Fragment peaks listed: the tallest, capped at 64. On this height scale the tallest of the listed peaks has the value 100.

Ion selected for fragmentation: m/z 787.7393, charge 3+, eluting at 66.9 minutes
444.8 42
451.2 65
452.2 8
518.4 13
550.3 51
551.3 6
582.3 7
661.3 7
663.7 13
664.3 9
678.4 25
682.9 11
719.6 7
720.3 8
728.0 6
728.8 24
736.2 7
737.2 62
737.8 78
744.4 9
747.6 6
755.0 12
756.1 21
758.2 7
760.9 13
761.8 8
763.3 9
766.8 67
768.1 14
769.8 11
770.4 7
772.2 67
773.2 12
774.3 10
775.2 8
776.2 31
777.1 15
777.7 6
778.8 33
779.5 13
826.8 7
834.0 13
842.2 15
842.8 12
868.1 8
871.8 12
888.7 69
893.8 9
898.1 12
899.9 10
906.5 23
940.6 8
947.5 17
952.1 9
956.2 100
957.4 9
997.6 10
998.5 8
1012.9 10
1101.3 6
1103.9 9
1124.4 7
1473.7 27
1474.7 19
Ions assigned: y1 at 451.2, y2 at 550.3, y3 at 678.4, y5 at 888.7, y5²⁺ at 444.8, y6²⁺ at 518.4, y7²⁺ at 582.3, y9²⁺ at 682.9, y10²⁺ at 747.6, b6 at 997.6, b9²⁺ at 663.7, b10 at 1473.7, b10²⁺ at 737.2, b12²⁺ at 842.2, b13²⁺ at 906.5, b14²⁺ at 956.2, y3-NH3 at 661.3, b4-H2O at 736.2, y1 iso1 at 452.2, y2 iso1 at 551.3, b6 iso1 at 998.5, b10 iso1 at 1474.7
Best match: [TMTpro]-TSM[Oxidation]NNESNQM[Oxidation]PLQVK[TMTpro], 99%
Modified residues: a TMTpro tag on the N-terminus, oxidation on M3, oxidation on M10 and a TMTpro tag on K15; Formula: C85[13C]14H167N23[15N]4O34S2; Precursor mass error: -0.0 ppm; Bond coverage: 8 of 14; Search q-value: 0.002; Source protein: Retroelement silencing factor 1 (Resf1, Q5DTW7); Protein's organism: Mus musculus; Measured neutral mass: 2360.196 Da; Order not shown by the fragments: T1-N5, S7-N8, P11-L12

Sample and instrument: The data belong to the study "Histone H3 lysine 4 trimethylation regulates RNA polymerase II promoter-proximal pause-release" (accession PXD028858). The specimen is from Mus musculus. Conditions of this sample: strain: E14 embryonic stem cells, DPY30-mAID; material: cells; extract: immunoprecipitate; mixed conditions: vehicle (DMSO) 0 h and auxin 8 h; anti-RNA polymerase II and IgG control pull-downs. Cleavage enzyme: trypsin. Fragmentation by CID; spectra measured on Orbitrap Fusion Lumos. The fragment scans are low resolution (about ±0.5 m/z).